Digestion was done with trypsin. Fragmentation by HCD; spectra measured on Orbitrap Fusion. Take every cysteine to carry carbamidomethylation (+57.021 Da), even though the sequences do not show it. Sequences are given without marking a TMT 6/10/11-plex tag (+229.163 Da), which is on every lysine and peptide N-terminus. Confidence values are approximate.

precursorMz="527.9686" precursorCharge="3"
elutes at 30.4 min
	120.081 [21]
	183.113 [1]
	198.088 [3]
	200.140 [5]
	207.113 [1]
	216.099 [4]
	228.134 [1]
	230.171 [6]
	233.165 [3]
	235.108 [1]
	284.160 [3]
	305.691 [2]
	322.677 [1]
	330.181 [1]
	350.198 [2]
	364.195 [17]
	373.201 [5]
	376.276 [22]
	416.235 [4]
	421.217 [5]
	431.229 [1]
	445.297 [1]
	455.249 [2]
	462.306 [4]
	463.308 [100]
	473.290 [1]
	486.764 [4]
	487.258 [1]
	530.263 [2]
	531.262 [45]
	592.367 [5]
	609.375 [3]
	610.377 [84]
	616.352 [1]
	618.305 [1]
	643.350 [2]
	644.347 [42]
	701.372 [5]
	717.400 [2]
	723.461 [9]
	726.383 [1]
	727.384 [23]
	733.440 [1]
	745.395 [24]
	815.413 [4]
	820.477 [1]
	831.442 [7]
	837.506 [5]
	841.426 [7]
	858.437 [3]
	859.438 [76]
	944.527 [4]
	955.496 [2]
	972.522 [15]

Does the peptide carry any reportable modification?
No.

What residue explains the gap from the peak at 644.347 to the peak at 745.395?
The peaks are 101.048 apart, matching threonine (T) with residue mass 101.048.

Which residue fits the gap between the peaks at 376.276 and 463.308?
The peaks are 87.032 apart, matching serine (S) with residue mass 87.032.

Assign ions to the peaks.
imm(F) (120.081), internal TN-H2O (198.088), internal NL-CO (200.140), internal FS-CO (207.113), internal TN (216.099), internal NL (228.134), whole tag (230.171), internal FS (235.108), y3++ (305.691), y1 (376.276), b2 (416.235), y2-H2O (445.297), y2 (463.308), b3 (531.262), y3-H2O (592.367), y3 (610.377), a4 (616.352), b4 (644.347), a5 (717.400), y4 (723.461), b5-H2O (727.384), b5 (745.395), y5-NH3 (820.477), a6 (831.442), y5 (837.506), b6-H2O (841.426), b6 (859.438), a7 (944.527), b7-NH3 (955.496), b7 (972.522)

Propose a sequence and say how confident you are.
ADDLTNLFSK, 0.99

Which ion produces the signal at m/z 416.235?
m/z 416.235 is identified as b2, representing the first 2 residues (AD), charge 1+.

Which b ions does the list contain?
b2, b3, b4, b5, b6 and b7.